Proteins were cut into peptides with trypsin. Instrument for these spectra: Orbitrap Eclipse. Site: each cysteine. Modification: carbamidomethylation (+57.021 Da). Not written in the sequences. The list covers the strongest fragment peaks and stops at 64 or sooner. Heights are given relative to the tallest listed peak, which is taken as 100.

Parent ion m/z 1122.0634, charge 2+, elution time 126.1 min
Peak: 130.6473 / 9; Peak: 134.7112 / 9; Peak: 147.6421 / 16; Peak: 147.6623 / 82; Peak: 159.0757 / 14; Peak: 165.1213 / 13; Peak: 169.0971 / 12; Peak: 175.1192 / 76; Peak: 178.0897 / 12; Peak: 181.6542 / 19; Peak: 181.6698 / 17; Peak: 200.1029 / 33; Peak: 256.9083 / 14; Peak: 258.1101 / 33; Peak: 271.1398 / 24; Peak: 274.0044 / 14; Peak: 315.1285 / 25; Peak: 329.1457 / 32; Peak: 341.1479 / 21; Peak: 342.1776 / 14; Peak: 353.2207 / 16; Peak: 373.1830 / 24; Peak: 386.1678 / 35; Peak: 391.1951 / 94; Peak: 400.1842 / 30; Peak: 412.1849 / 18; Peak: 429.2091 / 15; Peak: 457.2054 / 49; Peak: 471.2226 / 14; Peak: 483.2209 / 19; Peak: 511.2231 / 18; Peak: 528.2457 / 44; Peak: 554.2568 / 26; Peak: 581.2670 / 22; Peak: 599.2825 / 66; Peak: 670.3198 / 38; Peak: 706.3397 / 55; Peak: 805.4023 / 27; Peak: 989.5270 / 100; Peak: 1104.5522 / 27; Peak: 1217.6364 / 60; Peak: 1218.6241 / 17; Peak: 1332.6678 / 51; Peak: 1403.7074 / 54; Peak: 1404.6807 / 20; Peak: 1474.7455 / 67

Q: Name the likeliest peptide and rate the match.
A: DAQAAAAAVAADIDALVSLDTDR
Conf.: 99%

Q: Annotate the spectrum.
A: {"159.0757": "a2+", "175.1192": "y1+", "200.1029": "internal AQ", "258.1101": "internal AAD", "271.1398": "internal AQA", "315.1285": "b3+", "342.1776": "internal AQAA", "373.1830": "y3-H2O+", "386.1678": "b4+", "391.1951": "y3+", "429.2091": "a5+", "457.2054": "b5+", "511.2231": "b6-NH3+", "528.2457": "b6+", "581.2670": "b7-H2O+", "599.2825": "b7+", "670.3198": "b8+", "706.3397": "y6+", "805.4023": "y7+", "989.5270": "y9+", "1104.5522": "y10+", "1217.6364": "y11+", "1332.6678": "y12+", "1403.7074": "y13+", "1474.7455": "y14+"}

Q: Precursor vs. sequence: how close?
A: The computed m/z is 1122.0611; the error is therefore +2.0 ppm.